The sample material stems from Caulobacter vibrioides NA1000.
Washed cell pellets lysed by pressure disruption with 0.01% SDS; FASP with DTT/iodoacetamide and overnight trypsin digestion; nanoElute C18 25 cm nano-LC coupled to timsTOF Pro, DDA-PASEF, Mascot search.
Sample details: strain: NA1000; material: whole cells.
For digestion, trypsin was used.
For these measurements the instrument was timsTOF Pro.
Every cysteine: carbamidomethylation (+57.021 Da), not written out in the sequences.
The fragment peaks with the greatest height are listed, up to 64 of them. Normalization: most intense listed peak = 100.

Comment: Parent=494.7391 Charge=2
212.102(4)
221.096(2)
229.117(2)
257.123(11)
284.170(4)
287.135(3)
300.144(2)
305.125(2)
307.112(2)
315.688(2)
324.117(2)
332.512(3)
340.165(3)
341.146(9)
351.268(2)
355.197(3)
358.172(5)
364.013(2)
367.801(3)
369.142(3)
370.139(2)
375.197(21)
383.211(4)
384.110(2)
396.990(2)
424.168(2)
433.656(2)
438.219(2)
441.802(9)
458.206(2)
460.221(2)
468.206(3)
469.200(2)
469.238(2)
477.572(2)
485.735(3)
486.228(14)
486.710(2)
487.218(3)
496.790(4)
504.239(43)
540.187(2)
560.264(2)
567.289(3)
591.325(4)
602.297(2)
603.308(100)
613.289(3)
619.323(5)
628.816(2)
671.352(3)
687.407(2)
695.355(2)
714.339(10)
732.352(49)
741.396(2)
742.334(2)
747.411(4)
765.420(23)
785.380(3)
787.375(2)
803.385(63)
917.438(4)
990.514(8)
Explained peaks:
375.197	y3 +AER
504.239	y4 +E
603.308	y5 +V
732.352	y6 +E
803.385	y7 +A
257.123	b3 +ANA
287.135	y2-NH3
358.172	y3-NH3
487.218	y4-NH3
714.339	y6-H2O
785.380	y7-H2O
369.142	b4-NH3
468.206	b5-NH3
485.735	parent-H2O^2
486.228	parent-NH3^2
229.117	int(EV)
ID: ANAEVEAER (0.99)
Calculated mass: 987.4621 Da; Observed mass: 987.464 Da; Stretches of unproven order: A1-N2, A7-R9